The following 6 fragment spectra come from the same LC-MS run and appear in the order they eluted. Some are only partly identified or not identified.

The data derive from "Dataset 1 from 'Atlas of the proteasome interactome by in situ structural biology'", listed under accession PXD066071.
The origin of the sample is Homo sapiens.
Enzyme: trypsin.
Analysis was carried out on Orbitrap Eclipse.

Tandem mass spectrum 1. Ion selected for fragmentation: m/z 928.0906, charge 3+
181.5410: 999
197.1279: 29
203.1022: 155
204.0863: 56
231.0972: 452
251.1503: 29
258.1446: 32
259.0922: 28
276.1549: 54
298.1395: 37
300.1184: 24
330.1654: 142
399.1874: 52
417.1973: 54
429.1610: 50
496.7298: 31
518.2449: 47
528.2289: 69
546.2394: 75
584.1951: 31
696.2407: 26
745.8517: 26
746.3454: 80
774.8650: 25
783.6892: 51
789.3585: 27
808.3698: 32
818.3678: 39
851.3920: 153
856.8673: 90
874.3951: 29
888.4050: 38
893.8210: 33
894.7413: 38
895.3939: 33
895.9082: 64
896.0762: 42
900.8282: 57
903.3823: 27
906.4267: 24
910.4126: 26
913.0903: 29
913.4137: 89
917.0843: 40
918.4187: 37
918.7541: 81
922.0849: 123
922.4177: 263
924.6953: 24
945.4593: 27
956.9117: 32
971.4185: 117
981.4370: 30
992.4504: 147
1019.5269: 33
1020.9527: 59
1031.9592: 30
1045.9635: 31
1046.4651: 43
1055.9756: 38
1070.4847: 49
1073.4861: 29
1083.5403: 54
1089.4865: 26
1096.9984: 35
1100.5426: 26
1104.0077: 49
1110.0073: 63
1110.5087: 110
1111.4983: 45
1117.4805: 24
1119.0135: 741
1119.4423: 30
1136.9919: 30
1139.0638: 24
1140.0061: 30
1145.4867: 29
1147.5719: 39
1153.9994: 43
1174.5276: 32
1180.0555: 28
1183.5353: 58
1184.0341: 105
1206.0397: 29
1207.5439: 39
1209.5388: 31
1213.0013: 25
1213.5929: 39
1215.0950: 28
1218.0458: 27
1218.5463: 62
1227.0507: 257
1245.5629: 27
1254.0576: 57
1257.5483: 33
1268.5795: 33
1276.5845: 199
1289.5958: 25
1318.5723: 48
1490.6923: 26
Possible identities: no reliable match

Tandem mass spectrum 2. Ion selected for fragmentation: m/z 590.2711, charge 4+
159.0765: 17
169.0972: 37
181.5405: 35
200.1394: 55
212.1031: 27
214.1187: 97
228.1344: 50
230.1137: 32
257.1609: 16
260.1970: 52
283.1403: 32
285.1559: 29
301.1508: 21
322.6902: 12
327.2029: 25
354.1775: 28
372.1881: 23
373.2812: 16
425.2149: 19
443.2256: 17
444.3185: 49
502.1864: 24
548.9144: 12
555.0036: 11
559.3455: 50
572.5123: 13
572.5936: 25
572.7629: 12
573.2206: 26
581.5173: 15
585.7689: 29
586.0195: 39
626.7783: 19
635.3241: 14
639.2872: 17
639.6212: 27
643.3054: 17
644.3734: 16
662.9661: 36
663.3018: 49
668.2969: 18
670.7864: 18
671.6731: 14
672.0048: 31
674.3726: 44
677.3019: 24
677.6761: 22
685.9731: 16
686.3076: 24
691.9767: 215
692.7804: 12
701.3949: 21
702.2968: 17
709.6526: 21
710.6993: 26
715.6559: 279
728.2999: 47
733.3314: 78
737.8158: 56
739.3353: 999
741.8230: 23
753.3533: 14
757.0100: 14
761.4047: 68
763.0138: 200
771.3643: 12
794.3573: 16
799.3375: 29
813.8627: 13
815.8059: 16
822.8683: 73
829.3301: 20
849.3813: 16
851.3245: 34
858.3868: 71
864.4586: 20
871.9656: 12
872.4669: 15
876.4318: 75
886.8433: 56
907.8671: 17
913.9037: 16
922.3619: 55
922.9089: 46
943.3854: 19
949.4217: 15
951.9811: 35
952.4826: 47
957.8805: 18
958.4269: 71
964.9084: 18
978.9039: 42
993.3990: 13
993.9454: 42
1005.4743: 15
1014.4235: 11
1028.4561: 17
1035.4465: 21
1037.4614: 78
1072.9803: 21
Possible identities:
- AAAASAAEAGIATTGTEDSDDALLK with a calcium ion in place of two protons (+37.947 Da); the site is not settled (probable)
Peak labels:
212.10 → internal AAS-H2O
214.12 → b(3)
230.11 → internal AAS
257.16 → a(4)
260.20 → y(2)
285.16 → b(4)
301.15 → internal AAAS
354.18 → b(5)-H2O
372.19 → b(5)
373.28 → y(3)
425.21 → b(6)-H2O
443.23 → b(6)
444.32 → y(4)
559.35 → y(5)
572.51 → y(24)^4+
572.76 → y(24)^4+ iso1
585.77 → precursor-H2O^4+
586.02 → precursor-NH3^4+
643.31 → b(8)
674.37 → y(6)
702.30 → y(13)^2+
737.82 → y(14)^2+
753.35 → b(10)-H2O
761.40 → y(7)
771.36 → b(10)
794.36 → y(15)^2+
813.86 → y(16)-H2O^2+
822.87 → y(16)^2+
849.38 → y(17)-H2O^2+
858.39 → y(17)^2+
876.43 → y(8)
913.90 → y(18)-H2O^2+
922.91 → y(18)^2+
949.42 → y(19)-H2O^2+
958.43 → y(19)^2+
993.95 → y(20)^2+
1028.46 → y(21)-H2O^2+
1037.46 → y(21)^2+
1072.98 → y(22)^2+

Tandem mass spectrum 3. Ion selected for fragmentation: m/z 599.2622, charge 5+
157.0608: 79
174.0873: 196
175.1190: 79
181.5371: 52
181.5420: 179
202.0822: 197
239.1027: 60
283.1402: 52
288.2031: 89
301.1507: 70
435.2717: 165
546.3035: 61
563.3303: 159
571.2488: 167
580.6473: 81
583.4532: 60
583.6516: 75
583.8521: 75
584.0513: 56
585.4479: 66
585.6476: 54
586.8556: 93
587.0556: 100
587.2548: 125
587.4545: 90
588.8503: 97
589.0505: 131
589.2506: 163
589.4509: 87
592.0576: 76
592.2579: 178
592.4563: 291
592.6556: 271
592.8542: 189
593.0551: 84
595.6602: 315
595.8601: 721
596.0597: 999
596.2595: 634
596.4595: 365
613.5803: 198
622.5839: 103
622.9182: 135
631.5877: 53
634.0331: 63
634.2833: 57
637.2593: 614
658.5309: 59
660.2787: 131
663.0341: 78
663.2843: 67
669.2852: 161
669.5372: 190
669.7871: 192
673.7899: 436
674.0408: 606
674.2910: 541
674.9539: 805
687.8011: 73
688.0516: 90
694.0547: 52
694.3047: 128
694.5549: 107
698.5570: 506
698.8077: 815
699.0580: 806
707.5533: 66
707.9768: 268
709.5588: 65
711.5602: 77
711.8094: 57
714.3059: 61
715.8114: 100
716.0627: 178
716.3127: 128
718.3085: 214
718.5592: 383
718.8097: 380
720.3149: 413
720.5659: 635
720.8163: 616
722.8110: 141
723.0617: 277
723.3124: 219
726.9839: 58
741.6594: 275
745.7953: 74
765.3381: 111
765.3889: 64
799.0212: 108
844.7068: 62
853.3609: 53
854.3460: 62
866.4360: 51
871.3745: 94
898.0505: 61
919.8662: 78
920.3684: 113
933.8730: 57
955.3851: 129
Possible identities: unassigned

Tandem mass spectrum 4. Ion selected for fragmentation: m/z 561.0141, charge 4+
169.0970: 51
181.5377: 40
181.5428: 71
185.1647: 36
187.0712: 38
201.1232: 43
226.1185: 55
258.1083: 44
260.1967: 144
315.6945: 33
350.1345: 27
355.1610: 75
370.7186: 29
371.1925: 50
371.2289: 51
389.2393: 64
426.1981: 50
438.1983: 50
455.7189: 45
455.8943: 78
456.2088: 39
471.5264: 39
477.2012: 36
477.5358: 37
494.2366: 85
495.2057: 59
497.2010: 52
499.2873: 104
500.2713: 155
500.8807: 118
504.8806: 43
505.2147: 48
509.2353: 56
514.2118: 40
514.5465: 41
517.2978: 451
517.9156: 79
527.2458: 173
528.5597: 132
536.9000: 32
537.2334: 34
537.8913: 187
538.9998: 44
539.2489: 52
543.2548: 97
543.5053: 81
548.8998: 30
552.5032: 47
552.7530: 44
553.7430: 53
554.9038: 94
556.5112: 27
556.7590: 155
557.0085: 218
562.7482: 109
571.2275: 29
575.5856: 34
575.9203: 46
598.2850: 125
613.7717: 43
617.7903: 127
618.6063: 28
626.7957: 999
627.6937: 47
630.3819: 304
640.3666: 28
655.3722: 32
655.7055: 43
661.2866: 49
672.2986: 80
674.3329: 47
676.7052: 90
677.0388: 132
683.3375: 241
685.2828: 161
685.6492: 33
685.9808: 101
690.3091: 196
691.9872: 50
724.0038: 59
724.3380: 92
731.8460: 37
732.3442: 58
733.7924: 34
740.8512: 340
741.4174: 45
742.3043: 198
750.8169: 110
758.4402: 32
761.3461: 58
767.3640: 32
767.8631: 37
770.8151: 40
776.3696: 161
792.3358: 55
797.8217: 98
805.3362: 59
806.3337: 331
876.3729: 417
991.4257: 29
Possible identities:
- APQETYADIGGLDNQIQEIK and a calcium ion in place of two protons (+37.947 Da), position not fixed by the fragments (probable)
Protein: 26S proteasome regulatory subunit 4 (PSMC1, P62191)
Peak labels:
169.10 → b(2)
187.07 → internal AD
226.12 → internal PQ
258.11 → internal QE
260.20 → y(2)
315.69 → y(5)^2+
350.13 → internal YAD
355.16 → internal PQE
370.72 → y(6)-H2O^2+
371.19 → internal IQE
371.23 → y(3)-H2O
389.24 → y(3)
426.20 → b(4)
456.21 → internal PQET
499.29 → y(4)-H2O
500.27 → y(4)-NH3
509.24 → b(5)-H2O
517.30 → y(4)
527.25 → b(5)
543.25 → y(19)^4+
543.51 → y(19)^4+ iso1
556.51 → precursor-H2O^4+
556.76 → precursor-NH3^4+
557.01 → precursor-NH3^4+ iso1
598.29 → y(10)^2+
617.79 → y(11)-H2O^2+
626.80 → y(11)^2+
630.38 → y(5)
672.30 → b(6)-H2O
674.33 → y(12)-H2O^2+
683.34 → y(12)^2+
690.31 → b(6)
731.85 → y(13)-H2O^2+
732.34 → y(13)-NH3^2+
740.85 → y(13)^2+
741.42 → y(6)-NH3
758.44 → y(6)
761.35 → b(7)
767.36 → y(14)-H2O^2+
767.86 → y(14)-NH3^2+
776.37 → y(14)^2+
876.37 → b(8)

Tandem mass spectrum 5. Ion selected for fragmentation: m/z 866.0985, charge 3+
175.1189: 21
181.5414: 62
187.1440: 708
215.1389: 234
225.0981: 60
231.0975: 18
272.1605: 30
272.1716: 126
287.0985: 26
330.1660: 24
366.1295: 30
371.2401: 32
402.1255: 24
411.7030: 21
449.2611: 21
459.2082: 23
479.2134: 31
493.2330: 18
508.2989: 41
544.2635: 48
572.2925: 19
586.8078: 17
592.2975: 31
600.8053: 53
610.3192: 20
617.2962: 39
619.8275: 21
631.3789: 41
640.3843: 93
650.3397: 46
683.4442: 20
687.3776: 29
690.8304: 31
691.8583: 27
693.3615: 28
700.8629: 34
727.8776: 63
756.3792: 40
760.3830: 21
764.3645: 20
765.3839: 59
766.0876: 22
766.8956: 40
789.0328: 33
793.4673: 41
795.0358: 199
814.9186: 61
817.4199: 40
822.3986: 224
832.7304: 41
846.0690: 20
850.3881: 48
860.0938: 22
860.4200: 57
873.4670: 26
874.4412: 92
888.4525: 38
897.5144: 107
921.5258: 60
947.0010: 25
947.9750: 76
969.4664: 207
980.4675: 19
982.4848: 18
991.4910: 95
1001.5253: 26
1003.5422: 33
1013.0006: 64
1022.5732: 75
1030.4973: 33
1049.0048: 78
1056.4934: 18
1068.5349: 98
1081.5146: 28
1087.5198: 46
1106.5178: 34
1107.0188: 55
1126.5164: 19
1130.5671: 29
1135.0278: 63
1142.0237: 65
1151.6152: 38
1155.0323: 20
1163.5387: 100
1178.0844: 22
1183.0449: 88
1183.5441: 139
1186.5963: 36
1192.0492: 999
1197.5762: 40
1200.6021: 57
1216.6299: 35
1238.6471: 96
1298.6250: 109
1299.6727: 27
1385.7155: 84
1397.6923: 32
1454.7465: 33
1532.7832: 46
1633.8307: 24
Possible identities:
- SHSLISIHDNEFFGDPIEVVGQR (possible)
Peak labels:
175.12 → y(1)
225.10 → b(2)
449.26 → y(8)^2+
544.26 → b(10)-NH3^2+
617.30 → b(11)^2+
687.38 → y(6)
690.83 → b(12)^2+
764.36 → b(13)^2+
850.39 → b(15)^2+
860.09 → precursor-H2O^3+
860.42 → precursor-NH3^3+
897.51 → y(8)
1087.52 → b(10)-NH3
1178.08 → y(21)-NH3^2+
1186.60 → y(21)^2+
1216.63 → y(11)

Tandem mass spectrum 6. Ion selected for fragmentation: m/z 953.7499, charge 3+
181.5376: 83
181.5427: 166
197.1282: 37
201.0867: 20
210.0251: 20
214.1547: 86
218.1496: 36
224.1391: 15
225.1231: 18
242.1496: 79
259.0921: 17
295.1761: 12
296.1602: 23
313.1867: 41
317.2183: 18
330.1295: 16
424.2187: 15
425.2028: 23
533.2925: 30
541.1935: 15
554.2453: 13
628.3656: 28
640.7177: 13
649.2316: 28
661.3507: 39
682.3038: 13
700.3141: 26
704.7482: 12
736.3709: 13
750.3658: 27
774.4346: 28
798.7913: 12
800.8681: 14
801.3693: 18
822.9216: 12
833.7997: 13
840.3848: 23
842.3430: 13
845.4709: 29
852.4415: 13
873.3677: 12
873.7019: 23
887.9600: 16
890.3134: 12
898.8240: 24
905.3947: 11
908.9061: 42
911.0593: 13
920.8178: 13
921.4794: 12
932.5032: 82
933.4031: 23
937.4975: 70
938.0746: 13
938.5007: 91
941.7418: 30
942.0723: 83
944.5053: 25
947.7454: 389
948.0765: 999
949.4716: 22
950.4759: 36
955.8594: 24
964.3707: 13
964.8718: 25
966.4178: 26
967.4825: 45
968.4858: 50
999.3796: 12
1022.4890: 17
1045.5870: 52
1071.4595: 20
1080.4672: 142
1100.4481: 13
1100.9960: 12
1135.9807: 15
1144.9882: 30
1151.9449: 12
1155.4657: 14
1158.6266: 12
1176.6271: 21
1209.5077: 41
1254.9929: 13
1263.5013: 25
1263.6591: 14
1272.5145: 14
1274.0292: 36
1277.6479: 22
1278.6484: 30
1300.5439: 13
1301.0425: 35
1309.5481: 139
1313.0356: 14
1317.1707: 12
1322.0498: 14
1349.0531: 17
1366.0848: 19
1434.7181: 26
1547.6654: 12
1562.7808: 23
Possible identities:
- QLAEEEPMDTDQGNSMLSAIQSEVAK, carrying a calcium ion in place of two protons (+37.947 Da) at an undetermined site (probable)
Protein: Ubiquitin carboxyl-terminal hydrolase isozyme L5 (UCHL5, Q9Y5K5)
Peak labels:
201.09 → internal AE
214.15 → a(2)
218.15 → y(2)
224.14 → b(2)-H2O
225.12 → b(2)-NH3
242.15 → b(2)
259.09 → internal EE
295.18 → b(3)-H2O
296.16 → b(3)-NH3
313.19 → b(3)
317.22 → y(3)
330.13 → internal AEE
424.22 → b(4)-H2O
425.20 → b(4)-NH3
533.29 → y(5)
554.25 → b(5)-NH3
661.35 → y(6)
682.30 → b(6)-H2O
700.31 → b(6)
774.43 → y(7)
845.47 → y(8)
873.37 → y(24)^3+
873.70 → y(24)^3+ iso1
911.06 → y(25)^3+
932.50 → y(9)
947.75 → precursor-H2O^3+
948.08 → precursor-NH3^3+
966.42 → y(18)^2+
1045.59 → y(10)
1071.46 → y(20)-H2O^2+
1080.47 → y(20)^2+
1135.98 → y(21)-H2O^2+
1144.99 → y(21)^2+
1158.63 → y(11)-H2O
1176.63 → y(11)
1209.51 → y(22)^2+
1263.66 → y(12)
1274.03 → y(23)^2+
1300.54 → y(24)-H2O^2+
1301.04 → y(24)-NH3^2+
1309.55 → y(24)^2+
1366.08 → y(25)^2+
1434.72 → y(14)
1562.78 → y(15)